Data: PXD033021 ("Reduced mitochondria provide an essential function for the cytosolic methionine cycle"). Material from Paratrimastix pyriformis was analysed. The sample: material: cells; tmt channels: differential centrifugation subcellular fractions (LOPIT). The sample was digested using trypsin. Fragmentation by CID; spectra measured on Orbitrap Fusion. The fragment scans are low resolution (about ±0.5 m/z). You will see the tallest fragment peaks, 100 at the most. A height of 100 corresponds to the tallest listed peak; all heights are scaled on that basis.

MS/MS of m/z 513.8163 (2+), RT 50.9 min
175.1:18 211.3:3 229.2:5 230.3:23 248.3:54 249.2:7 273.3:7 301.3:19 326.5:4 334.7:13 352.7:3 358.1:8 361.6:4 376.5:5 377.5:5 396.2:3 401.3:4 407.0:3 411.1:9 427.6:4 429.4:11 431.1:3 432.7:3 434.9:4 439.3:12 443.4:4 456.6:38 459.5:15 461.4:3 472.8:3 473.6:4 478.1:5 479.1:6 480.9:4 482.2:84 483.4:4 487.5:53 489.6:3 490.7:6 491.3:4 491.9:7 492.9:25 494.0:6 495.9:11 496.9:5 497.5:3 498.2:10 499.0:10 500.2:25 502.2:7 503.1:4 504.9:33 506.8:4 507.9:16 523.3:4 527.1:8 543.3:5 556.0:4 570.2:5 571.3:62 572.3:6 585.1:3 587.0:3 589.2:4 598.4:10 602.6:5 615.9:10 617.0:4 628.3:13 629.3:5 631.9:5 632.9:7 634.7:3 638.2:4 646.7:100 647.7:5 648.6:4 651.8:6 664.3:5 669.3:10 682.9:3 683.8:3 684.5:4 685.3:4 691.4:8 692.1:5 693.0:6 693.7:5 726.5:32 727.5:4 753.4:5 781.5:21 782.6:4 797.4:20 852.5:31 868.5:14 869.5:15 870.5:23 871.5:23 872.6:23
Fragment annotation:
mz,ion
175.1,y1 +R
598.4,y6
669.3,y7 +A
726.5,y8 +G
301.3,b1 +(tmt)-A
500.2,b4 +GAA
571.3,b5 +A
781.5,b7 +PL
852.5,b8 +A
439.3,y4-NH3
273.3,a1
401.3,a3
504.9,prec-H2O^2
572.3,b5 M+1
727.5,y8 M+1
782.6,b7 M+1
Suggested sequence: (tmt)-AGAAAPLAR
Confidence: very strong, 99%
Share of listed intensity explained: 25%
Bond coverage: 7 of 8